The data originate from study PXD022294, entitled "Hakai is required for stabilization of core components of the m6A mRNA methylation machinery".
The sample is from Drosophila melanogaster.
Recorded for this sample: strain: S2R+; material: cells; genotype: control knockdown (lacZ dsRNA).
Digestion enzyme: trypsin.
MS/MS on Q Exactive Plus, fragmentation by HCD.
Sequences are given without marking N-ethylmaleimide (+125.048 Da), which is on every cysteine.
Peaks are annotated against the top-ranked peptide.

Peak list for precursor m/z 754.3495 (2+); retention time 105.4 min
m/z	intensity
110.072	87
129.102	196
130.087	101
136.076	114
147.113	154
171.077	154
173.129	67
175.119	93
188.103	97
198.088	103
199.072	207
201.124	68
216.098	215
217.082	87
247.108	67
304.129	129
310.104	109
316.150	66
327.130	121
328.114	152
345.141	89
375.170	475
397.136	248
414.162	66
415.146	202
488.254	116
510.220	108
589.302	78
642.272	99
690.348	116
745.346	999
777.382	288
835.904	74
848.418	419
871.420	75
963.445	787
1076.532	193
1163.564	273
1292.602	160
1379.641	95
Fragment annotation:
ion	m/z
y1 +K	147.113
y2 +C	375.170
y3 +I	488.254
y4 +T	589.302
y5 +T	690.348
y6 +S	777.382
y7 +A	848.418
y8 +D	963.445
y9 +L	1076.532
y10 +S	1163.564
y11 +E	1292.602
y12 +S	1379.641
b2 +QS	216.098
b3 +E	345.141
y1-H2O	129.102
y1-NH3	130.087
b2-H2O	198.088
b2-NH3	199.072
b3-H2O	327.130
b3-NH3	328.114
b4-H2O	414.162
b4-NH3	415.146
b6-H2O	642.272
a2	188.103
precursor-H2O^2+	745.346
int(SL-CO)	173.129
int(SL)	201.124
int(SE)	217.082
int(SLD)	316.150
Proposed peptide: QSESLDASTTICK
Reliability: 99%
Molecular formula: C61H102N16O26S | Calculated monoisotopic mass: 1506.6872 Da | Mass error: -1.8 ppm | Matched intensity: 83% | Protein: E3 ubiquitin-protein ligase listerin (Ltn1, Q9VW09) | Protein positions: 1409-1421 | Organism: Drosophila melanogaster